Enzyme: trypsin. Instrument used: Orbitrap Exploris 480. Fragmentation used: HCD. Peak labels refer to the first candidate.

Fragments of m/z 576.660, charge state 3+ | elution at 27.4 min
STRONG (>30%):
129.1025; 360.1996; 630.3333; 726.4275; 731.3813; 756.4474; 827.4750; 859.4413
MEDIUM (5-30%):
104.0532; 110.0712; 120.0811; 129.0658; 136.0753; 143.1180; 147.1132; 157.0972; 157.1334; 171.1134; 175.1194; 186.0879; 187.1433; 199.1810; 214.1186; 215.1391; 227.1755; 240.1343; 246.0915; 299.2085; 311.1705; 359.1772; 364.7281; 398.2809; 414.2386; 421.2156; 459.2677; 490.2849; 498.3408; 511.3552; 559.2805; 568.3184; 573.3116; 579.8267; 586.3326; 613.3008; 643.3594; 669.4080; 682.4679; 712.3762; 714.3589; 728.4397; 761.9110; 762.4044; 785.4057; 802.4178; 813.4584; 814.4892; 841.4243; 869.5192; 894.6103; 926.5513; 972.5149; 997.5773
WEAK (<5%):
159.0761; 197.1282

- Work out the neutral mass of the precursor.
  The value is 1726.958 Da, the product of (m/z − 1.00728) and 3.

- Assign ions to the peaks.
  y6 = 630.33 | y7 = 731.38 | y9 = 859.44 | y3 = 360.20 | b7 = 756.45 | Imm-M = 104.05 | y5 = 573.31 | GI-CO internal = 143.12 | b2 = 246.09 | y1 = 175.12 | y9-H2O = 841.42 | y4 = 459.27 | y8 = 802.42 | IL-CO internal = 199.18 | GI internal = 171.11 | y9-H2O++ = 421.22 | b6 = 643.36 | b9 = 926.55 | GQ internal = 186.09 | b3 = 359.18 | y6-NH3 = 613.30 | b5 = 586.33 | y10 = 972.51 | y7-NH3 = 714.36 | IL internal = 227.18 | GA internal = 129.07 | TG internal = 159.08

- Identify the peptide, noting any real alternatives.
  {"MNIKVGILGATGNVGQR": 0.99}
Another precursor seems to contribute: GVGITGGNPLLR/2 at m/z 577.34, with b2 = 157.10 | b3 = 214.12 | y4 = 498.34 | y6 = 669.41 | y7 = 726.43 | y8 = 827.48 | y10 = 997.58